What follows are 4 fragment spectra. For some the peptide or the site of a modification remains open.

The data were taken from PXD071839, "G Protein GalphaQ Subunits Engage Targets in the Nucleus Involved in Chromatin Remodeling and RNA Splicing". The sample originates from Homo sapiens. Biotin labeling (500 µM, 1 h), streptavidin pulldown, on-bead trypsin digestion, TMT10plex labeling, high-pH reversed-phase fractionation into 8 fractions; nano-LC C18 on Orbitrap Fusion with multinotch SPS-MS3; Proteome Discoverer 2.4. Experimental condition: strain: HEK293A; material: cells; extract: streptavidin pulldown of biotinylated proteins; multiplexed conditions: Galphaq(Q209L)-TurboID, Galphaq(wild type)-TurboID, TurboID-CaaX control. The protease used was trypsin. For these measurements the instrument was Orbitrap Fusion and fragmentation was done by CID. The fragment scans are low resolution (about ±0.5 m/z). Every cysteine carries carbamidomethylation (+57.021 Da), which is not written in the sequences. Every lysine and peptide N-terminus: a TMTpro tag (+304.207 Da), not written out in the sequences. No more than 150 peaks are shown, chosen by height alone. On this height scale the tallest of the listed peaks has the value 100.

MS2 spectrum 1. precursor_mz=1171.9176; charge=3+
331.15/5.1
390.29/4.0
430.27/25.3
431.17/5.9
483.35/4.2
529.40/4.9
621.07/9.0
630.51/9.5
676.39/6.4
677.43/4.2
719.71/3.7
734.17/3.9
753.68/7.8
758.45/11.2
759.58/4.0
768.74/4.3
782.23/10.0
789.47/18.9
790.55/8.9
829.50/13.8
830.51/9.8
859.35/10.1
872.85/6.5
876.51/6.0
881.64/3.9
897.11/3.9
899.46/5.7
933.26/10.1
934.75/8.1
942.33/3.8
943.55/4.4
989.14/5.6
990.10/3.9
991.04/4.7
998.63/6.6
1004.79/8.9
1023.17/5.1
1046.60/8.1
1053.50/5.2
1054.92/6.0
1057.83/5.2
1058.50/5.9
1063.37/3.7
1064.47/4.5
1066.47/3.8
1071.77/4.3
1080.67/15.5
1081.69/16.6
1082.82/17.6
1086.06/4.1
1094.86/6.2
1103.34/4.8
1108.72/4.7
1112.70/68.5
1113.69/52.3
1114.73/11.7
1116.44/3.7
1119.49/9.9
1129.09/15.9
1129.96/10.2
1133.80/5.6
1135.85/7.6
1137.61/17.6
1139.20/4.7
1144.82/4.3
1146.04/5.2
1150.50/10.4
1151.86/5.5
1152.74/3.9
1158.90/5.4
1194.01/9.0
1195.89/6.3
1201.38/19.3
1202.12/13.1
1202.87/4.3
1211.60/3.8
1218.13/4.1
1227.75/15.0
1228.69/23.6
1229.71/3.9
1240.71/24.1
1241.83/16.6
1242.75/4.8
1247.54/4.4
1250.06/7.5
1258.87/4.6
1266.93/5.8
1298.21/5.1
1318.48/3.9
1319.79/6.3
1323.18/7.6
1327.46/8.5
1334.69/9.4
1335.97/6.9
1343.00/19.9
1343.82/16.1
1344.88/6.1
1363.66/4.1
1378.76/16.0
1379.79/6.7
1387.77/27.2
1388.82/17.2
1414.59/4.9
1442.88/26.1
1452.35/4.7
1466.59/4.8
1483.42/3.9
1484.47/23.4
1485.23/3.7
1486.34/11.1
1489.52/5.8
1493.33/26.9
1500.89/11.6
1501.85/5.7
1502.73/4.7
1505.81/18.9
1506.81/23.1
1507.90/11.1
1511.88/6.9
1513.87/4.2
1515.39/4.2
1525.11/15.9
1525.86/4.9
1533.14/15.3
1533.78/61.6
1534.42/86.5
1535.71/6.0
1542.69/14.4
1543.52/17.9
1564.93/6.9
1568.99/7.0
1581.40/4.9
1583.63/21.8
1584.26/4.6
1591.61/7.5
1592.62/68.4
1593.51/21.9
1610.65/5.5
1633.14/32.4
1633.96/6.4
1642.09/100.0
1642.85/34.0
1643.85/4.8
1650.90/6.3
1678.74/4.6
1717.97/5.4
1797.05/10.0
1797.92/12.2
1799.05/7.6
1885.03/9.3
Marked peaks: -
Candidates: unidentified
Measured neutral mass: 3512.731 Da

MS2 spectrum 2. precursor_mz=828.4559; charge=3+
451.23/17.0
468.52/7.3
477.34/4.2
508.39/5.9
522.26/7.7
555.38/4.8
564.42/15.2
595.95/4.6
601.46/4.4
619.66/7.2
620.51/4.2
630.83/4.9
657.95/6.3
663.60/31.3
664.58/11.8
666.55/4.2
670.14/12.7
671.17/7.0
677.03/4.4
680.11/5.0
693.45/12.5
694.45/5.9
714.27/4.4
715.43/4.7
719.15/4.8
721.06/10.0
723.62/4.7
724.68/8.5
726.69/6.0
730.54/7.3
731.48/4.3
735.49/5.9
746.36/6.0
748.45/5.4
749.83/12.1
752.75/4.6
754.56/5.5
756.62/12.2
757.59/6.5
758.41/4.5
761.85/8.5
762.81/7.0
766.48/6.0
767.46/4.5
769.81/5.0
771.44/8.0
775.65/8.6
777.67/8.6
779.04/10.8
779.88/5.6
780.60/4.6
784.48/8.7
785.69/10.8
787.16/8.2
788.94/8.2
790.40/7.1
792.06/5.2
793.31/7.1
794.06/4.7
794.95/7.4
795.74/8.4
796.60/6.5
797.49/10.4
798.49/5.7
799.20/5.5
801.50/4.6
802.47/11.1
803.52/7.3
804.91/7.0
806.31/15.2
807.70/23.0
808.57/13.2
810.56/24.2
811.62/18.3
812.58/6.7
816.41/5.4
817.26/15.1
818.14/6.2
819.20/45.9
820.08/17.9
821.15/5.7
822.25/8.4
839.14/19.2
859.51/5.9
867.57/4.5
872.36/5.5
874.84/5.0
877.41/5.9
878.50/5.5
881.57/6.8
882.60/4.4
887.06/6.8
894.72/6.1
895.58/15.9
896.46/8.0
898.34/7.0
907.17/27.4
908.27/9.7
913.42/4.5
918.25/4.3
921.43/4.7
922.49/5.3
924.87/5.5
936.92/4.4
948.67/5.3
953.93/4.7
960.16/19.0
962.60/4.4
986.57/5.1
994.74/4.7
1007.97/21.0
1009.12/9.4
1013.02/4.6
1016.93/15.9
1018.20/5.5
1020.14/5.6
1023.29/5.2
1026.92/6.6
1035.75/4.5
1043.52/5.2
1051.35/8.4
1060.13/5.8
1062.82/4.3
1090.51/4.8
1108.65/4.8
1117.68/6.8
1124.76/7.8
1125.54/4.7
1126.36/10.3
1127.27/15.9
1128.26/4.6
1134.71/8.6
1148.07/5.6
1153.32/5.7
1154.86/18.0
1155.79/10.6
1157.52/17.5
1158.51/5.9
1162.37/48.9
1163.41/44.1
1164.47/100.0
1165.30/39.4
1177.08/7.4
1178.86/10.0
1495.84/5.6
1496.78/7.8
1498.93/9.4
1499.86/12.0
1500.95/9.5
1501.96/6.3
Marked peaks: y1 (451.23); y2 (564.42); y3 (693.45); y4 (806.31); y6(2+) (663.60); y7(2+) (721.06); y8(2+) (785.69); y10(2+) (907.17); b2 (555.38); b3 (670.14); b4 (784.48); b5 (913.42); b7 (1157.52); b9(2+) (839.14); b10(2+) (895.58); b11(2+) (960.16); b12(2+) (1016.93); p-18(3+) (822.25); b3 isotope (671.17); y3 isotope (694.45); b7 isotope (1158.51)
Candidates:
* YSDNEEDSKIELK via the M+1 peak	0.99
Calculated monoisotopic mass: 2481.3420 Da
Backbone bonds with an ion: 10 of 12
From protein: Lamina-associated polypeptide 2, isoforms beta/gamma (TMPO, P42167)
Measured neutral mass: 2482.346 Da (M+1 peak)

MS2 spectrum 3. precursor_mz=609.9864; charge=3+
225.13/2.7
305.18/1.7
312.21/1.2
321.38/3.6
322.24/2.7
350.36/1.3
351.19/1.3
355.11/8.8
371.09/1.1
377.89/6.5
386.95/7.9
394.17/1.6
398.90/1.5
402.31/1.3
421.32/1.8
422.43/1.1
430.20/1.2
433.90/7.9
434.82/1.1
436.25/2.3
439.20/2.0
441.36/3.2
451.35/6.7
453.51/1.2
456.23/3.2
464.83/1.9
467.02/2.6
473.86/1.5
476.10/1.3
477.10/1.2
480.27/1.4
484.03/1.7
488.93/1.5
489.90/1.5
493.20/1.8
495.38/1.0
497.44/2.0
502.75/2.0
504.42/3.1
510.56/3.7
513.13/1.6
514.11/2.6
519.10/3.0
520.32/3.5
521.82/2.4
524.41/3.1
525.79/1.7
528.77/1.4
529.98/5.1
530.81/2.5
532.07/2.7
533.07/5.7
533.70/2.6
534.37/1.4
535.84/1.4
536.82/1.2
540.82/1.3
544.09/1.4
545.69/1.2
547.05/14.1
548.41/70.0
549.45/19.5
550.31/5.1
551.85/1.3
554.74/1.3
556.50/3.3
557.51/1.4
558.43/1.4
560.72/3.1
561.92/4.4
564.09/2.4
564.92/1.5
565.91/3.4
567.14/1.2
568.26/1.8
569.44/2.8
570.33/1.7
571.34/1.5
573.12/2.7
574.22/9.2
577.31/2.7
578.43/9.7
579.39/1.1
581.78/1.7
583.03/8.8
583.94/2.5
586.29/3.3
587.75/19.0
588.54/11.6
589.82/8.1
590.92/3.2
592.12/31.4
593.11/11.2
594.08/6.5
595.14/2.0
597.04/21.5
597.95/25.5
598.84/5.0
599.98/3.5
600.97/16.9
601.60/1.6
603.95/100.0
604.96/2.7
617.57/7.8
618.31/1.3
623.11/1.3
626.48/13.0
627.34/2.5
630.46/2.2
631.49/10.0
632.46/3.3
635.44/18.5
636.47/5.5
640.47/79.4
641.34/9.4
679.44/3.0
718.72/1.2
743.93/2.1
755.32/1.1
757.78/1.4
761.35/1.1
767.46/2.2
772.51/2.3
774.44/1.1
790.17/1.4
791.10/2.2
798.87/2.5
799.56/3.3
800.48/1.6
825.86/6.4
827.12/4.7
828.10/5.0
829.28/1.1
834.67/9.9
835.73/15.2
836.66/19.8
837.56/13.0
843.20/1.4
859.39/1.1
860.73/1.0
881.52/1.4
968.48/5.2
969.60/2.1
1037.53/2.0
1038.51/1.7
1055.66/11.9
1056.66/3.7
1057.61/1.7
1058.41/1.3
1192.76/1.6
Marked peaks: y2 (548.41); y3 (635.44); y4 (772.51); b5 (767.46); b7 (968.48); b8 (1055.66); b9(2+) (597.04); b10(2+) (640.47); y8(2+) or b9-18(2+) (587.75); y9(2+) or b10-18(2+) (631.49); p-18(3+) (603.95); y2 isotope (549.45); y3 isotope (636.47); b7 isotope (969.60); b8 isotope (1056.66)
Candidates:
* SSSSNNSSHSPK via the M+1 peak	0.99
Calculated monoisotopic mass: 1825.9415 Da
Backbone bonds with an ion: 5 of 11
From protein: Sphingosine 1-phosphate receptor 3 (S1PR3, Q99500)
Measured neutral mass: 1826.937 Da (M+1 peak)

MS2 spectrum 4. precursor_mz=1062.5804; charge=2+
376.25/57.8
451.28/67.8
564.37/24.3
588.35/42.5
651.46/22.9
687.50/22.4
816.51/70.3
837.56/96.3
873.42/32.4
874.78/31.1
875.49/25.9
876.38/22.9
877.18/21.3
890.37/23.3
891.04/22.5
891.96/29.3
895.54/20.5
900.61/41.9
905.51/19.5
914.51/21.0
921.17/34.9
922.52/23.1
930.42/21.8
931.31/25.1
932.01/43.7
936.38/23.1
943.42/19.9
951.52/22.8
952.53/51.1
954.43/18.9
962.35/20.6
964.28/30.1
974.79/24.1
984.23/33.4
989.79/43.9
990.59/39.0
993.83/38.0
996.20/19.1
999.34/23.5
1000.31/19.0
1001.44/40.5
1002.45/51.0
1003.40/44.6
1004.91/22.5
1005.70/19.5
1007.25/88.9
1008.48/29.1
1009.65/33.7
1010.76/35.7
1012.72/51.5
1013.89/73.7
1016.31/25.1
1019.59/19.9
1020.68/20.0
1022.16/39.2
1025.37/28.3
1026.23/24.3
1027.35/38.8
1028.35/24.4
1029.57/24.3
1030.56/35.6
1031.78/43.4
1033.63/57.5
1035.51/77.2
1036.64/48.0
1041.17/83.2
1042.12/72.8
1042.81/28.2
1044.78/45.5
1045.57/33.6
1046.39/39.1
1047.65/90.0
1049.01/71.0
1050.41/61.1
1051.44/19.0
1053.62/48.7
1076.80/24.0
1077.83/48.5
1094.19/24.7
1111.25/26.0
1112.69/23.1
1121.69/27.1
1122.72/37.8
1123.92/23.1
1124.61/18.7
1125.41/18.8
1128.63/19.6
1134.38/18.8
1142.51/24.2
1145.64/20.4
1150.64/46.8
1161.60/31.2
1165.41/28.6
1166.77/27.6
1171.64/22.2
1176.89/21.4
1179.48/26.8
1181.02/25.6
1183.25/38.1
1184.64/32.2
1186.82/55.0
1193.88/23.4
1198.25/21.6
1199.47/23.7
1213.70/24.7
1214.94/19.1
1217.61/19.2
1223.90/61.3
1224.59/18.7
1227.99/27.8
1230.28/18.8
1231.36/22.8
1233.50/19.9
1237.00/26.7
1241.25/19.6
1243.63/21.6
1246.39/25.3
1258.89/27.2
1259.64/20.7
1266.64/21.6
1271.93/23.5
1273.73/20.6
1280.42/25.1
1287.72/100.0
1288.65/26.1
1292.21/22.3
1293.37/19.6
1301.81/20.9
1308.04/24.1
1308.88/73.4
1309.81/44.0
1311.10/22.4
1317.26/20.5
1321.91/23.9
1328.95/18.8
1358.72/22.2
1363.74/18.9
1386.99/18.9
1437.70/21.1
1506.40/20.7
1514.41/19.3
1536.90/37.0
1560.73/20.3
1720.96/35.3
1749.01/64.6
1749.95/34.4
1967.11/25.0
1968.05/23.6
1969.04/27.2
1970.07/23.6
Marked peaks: y1 (451.28); y2 (564.37); y3 (651.46); y4 (837.56); y5 (952.53); y7 (1122.72); y9 (1308.88); y10 (1437.70); y11 (1536.90); y13 (1749.01); b1 (376.25); b3 (588.35); b4 (687.50); b5 (816.51); b6 (873.42); b7 (1002.45); b10 (1287.72); b12 (1560.73); p-18(2+) (1053.62); b10 isotope (1288.65); y9 isotope (1309.81); y13 isotope (1749.95)
Candidates:
* APDVEGQ[Deamidated]GLDWSLK	0.98
Calculated monoisotopic mass: 2123.1396 Da
Backbone bonds with an ion: 11 of 13
From protein: Neuroblast differentiation-associated protein AHNAK (AHNAK, Q09666)
Measured neutral mass: 2123.146 Da